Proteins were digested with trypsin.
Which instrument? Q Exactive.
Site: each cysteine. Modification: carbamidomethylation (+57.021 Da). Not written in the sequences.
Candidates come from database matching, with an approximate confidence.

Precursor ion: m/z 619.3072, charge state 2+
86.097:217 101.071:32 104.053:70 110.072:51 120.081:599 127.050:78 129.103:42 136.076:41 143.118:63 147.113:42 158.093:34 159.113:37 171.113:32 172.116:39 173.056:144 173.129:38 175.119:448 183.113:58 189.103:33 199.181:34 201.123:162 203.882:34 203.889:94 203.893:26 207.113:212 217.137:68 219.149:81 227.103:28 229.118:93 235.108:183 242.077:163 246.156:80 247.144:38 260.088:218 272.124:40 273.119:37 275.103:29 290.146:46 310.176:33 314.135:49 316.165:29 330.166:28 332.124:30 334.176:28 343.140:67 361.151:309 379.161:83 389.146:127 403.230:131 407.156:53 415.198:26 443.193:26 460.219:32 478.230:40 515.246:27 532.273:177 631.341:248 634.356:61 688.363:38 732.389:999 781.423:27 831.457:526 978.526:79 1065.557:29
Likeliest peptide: GDSFVTVELDR (high, 99%)
Modified residues: none | Molecular formula: C53H84N14O20 | Theoretical neutral mass: 1236.5986 Da | Share of listed intensity explained: 76% | Backbone bonds with an ion: 9 of 10 | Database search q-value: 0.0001 | Measured neutral mass: 1236.600 Da | Residues the ladder does not order: G1-D2
Matched peaks: 175.119 -> y1; 290.146 -> y2; 403.230 -> y3; 532.273 -> y4; 631.341 -> y5; 732.389 -> y6; 831.457 -> y7; 978.526 -> y8; 1065.557 -> y9; 173.056 -> b2; 260.088 -> b3; 407.156 -> b4; 158.093 -> y1-NH3; 273.119 -> y2-NH3; 515.246 -> y4-NH3; 242.077 -> b3-H2O; 389.146 -> b4-H2O; 379.161 -> a4; 173.129 -> internal-VT-CO; 183.113 -> internal-VT-H2O; 201.123 -> internal-VT; 207.113 -> internal-SF-CO; 219.149 -> internal-FV-CO; 229.118 -> internal-VE; 235.108 -> internal-SF; 247.144 -> internal-FV; 316.165 -> internal-SFV-H2O; 330.166 -> internal-TVE; 334.176 -> internal-SFV; 86.097 -> imm. L/I; 120.081 -> imm. F